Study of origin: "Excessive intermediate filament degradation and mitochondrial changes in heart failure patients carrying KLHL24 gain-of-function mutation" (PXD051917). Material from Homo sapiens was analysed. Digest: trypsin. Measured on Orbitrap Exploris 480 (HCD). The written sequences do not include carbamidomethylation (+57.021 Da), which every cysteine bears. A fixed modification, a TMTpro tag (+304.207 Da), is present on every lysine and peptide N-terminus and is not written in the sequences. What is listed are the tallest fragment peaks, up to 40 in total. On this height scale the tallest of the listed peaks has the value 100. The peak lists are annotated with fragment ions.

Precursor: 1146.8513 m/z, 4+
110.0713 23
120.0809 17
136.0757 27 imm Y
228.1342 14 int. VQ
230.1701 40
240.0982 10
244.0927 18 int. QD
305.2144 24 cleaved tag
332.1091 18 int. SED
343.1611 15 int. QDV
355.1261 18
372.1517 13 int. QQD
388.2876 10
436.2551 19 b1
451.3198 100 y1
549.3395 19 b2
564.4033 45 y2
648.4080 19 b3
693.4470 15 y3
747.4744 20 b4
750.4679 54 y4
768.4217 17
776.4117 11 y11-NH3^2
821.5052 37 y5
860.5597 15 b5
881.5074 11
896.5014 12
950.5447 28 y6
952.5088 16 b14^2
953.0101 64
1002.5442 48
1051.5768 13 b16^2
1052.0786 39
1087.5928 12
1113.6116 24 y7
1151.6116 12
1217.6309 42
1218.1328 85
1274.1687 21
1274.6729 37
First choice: MLVVLLQGTREEDDVVSEDLVQQDVQDLYEAGELK (very likely)
Mods: only the fixed ones | Molecular formula: C187[13C]14H329N45[15N]4O69S | Intensity explained: 52% | Bond coverage: 14 of 34 | Organism: Homo sapiens | Order not fixed by the main ion series: L6-D14, S17-L28